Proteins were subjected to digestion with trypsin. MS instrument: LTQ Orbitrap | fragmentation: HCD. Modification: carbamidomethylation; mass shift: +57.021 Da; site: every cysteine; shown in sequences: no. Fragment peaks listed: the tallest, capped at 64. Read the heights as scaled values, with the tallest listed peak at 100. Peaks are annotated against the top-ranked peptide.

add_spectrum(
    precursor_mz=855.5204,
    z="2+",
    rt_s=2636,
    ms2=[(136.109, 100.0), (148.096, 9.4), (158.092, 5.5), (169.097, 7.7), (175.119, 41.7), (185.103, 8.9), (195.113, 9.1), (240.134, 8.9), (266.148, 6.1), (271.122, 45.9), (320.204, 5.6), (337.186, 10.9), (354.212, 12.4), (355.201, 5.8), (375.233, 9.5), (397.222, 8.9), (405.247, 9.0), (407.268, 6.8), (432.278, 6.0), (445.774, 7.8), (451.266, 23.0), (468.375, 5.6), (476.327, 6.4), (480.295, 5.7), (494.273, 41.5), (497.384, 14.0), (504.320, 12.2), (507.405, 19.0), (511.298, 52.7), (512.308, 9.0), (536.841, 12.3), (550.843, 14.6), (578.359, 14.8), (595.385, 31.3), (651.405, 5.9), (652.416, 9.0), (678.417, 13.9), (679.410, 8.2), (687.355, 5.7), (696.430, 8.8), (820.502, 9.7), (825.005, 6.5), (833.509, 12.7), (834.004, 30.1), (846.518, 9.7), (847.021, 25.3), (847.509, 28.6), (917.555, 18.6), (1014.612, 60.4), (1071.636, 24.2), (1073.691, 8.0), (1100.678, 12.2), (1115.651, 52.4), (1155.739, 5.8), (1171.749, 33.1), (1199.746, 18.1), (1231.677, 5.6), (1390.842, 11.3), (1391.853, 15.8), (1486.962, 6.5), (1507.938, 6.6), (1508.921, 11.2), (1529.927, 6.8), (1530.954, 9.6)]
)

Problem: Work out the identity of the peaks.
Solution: {"136.109": "a(1)", "158.092": "y(1)-17", "169.097": "int PA", "175.119": "y(1)", "195.113": "int PP", "240.134": "int PAA", "320.204": "b(2)", "337.186": "int PPAA", "397.222": "y(4)-17", "405.247": "int PPPL", "407.268": "int PPLV", "445.774": "b(7)(2+)", "494.273": "y(5)-17", "504.320": "int PPPLV", "511.298": "y(5)", "550.843": "b(9)(2+)", "578.359": "b(4)-17", "595.385": "b(4)", "678.417": "b(5)-18", "679.410": "b(5)-17", "696.430": "b(5)", "820.502": "y(8)", "846.518": "p-18(2+)", "917.555": "y(9)", "1014.612": "y(10)", "1100.678": "b(9)", "1115.651": "y(11)", "1171.749": "a(10)", "1199.746": "b(10)", "1390.842": "y(13)", "1391.853": "y(13) M+1", "1529.927": "y(14)-17"}

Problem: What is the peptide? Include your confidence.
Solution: (+32.06)-MRK(+32.06)DTPPPLVPPAAR (0.90)

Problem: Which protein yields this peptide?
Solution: Methylosome protein WDR77 (Wdr77, Q99J09), residues 1 to 15.

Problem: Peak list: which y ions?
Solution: y1, y5, y8, y9, y10, y11 and y13.

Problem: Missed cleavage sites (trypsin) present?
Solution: 1 (after R2).

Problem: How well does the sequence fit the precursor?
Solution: Referenced to the computed m/z of 855.5204, the error is 0.0 ppm.